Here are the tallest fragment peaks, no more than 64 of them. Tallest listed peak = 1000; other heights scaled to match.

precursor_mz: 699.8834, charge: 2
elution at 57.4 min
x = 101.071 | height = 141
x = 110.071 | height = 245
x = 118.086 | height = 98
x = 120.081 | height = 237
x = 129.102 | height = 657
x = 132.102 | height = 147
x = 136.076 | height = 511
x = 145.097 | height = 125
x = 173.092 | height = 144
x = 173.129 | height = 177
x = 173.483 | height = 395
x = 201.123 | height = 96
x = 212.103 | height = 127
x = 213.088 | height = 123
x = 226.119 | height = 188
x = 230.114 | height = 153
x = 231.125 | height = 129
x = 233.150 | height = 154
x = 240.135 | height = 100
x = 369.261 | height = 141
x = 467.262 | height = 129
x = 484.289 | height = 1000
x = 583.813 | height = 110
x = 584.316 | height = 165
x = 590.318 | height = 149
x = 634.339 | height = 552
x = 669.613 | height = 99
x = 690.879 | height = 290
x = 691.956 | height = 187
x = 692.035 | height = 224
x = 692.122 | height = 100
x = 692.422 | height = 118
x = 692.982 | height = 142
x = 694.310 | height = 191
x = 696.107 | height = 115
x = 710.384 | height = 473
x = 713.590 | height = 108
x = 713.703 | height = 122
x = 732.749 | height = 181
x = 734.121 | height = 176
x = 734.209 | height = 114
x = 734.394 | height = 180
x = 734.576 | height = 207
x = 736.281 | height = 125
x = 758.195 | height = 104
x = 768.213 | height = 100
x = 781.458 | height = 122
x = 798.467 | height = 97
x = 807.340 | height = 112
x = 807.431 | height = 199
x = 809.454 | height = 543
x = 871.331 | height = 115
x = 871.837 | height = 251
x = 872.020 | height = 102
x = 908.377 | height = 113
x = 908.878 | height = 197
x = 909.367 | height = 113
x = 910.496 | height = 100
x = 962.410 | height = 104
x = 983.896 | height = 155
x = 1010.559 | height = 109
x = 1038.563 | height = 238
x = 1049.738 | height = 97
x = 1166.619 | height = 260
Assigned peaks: 101.071: immonium Q, 132.102: y1, 233.150: y2, 369.261: b3, 467.262: b4-17, 484.289: b4, 583.813: b10^2, 590.318: y5, 634.339: b11^2, 690.879: precursor-18^2, 710.384: b6, 781.458: a7, 809.454: b7, 910.496: b8, 1010.559: a9, 1038.563: b9, 1166.619: b10
Peptide call: RVLDPEVTQQTI
Probability: 0.99
Chemical formula: C60H103N17O21
Precursor error: +0.6 ppm
Matched intensity: 37%
Cleavages seen: 8 of 11
Source protein: Intraflagellar transport protein 20 homolog (IFT20, Q8IY31)
Position in protein: 20-31
Species: Homo sapiens
Neutral mass: 1397.752 Da

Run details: Sample origin: Homo sapiens. The sample: run type: fraction series; strain: SK-N-MC expressing HLA-A*02:01; material: cells; health: Ewing sarcoma; treatment: interferon gamma; dose: 100 IU/mL; time: 24 h; extract: HLA class I peptides (bb7.2 immunoprecipitation); fraction: 7. Was there a digestion step? No, the peptides were measured without protease treatment. Acquisition: HCD on Orbitrap Fusion.